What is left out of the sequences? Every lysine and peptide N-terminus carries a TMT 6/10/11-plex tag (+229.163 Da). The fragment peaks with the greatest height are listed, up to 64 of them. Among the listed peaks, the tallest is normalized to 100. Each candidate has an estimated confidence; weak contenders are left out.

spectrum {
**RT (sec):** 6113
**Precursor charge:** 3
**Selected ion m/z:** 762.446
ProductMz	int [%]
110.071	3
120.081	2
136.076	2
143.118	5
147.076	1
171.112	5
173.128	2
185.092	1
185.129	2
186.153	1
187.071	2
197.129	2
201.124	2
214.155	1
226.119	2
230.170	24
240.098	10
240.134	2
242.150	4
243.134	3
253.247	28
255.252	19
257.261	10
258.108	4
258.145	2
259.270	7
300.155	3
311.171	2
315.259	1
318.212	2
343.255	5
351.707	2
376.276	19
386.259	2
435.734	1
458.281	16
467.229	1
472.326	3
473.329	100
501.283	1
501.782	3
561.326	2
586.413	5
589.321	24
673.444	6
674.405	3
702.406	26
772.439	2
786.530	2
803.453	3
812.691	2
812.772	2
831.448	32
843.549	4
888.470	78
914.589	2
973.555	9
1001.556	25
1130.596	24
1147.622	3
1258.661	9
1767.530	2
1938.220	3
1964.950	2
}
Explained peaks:
m/z 376.28: y1
m/z 473.33: y2
m/z 586.41: y3
m/z 673.44: y4
m/z 786.53: y5
m/z 843.55: y6
m/z 914.59: y7
m/z 343.26: b1
m/z 458.28: b2
m/z 589.32: b3
m/z 702.41: b4
m/z 831.45: b5
m/z 888.47: b6
m/z 1001.56: b7
m/z 1130.60: b8
m/z 1258.66: b9
m/z 315.26: a1
m/z 561.33: a3
m/z 803.45: a5
m/z 973.56: a7
m/z 143.12: GL-CO internal
m/z 171.11: GL internal
m/z 173.13: LS-CO internal
m/z 185.13: IA internal
m/z 187.07: EG internal
m/z 201.12: LS internal
m/z 214.16: QI-CO internal
m/z 240.10: EQ-H2O internal
m/z 240.13: GLS-H2O internal
m/z 242.15: QI internal
m/z 243.13: IE internal
m/z 258.11: EQ internal
m/z 258.15: GLS internal
m/z 300.16: IEG internal
m/z 230.17: whole tag
Proposed peptide: IDMIEGLEQIAGLSIPK [almost certain]
PTMs: only the fixed ones
Molecular formula: C97[13C]8H179N21[15N]2O30S
Residues whose order the peaks leave open: none

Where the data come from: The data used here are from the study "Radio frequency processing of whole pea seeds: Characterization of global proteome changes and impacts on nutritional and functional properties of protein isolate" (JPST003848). Sampled organism(s): Lathyrus oleraceus subsp. oleraceus. Experimental condition: material: seed protein isolate. Protease for the digest: trypsin. Spectrometer: Q Exactive.